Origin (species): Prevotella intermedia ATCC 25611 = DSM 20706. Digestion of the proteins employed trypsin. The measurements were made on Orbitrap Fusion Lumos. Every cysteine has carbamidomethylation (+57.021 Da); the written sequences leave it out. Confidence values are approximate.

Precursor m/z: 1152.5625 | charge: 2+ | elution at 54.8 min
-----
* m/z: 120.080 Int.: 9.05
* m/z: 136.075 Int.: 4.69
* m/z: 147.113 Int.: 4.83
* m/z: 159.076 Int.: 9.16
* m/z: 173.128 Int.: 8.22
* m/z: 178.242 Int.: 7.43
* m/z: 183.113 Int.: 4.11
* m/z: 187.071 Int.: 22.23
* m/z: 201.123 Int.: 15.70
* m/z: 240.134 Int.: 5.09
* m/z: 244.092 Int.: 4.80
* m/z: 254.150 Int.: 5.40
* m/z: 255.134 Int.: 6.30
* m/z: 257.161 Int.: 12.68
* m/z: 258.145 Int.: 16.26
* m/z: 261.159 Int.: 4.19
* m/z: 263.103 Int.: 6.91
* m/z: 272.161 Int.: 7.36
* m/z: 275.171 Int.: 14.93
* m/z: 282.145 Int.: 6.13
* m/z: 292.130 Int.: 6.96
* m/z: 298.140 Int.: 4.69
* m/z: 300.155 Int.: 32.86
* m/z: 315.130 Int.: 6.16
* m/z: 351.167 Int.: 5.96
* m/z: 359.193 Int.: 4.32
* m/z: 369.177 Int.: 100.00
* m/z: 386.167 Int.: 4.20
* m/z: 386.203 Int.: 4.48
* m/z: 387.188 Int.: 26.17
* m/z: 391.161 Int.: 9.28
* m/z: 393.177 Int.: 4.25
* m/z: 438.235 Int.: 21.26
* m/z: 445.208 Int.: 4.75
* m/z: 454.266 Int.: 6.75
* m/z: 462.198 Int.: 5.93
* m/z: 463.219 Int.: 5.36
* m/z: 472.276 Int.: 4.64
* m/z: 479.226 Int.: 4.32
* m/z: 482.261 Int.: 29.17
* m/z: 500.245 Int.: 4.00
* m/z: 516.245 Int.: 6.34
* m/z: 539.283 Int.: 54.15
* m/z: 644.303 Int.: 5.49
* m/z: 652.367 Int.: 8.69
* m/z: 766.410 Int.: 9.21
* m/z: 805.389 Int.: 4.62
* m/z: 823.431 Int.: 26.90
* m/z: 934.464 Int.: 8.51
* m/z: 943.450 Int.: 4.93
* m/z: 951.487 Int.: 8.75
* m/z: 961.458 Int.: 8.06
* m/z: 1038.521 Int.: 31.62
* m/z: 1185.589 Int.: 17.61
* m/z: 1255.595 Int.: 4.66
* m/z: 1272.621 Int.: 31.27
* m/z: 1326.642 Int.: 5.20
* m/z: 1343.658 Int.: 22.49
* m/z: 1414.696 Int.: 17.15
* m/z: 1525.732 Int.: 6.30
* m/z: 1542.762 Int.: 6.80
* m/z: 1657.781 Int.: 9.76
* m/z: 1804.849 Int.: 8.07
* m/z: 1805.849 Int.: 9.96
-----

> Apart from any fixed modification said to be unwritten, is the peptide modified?
No.

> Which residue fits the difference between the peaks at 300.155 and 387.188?
gap=87.033; residue=serine (S); residue mass=87.032

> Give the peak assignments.
immonium F 120.080; immonium Y 136.075; y1 147.113; a2 159.076; int(LS-CO) 173.128; int(LS-H2O) 183.113; b2 187.071; int(LS) 201.123; int(DQ) 244.092; y2-H2O 257.161; y2-NH3 258.145; int(IF) 261.159; int(FD) 263.103; a3 272.161; y2 275.171; b3-H2O 282.145; int(YQ) 292.130; b3 300.155; int(DQA) 315.130; a4 359.193; b4-H2O 369.177; int(DQAA) 386.167; int(GNIT) 386.203; b4 387.188; int(FDQ) 391.161; int(TYQ) 393.177; y3 438.235; int(FDQA) 462.198; int(SIFD) 463.219; b5-H2O 482.261; y4 539.283; y5 652.367; y6 766.410; y7 823.431; y8-NH3 934.464; b9-H2O 943.450; y8 951.487; b9 961.458; y9 1038.521; y10 1185.589; y11-NH3 1255.595; y11 1272.621; y12-NH3 1326.642; y12 1343.658; y13 1414.696; y14-NH3 1525.732; y14 1542.762; y15 1657.781; y16 1804.849; y16 isotope 1805.849

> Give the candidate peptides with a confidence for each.
1) DALSIFDQAASFSQGNITYQK, probability 0.99

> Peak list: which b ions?
b2, b3, b4 and b9.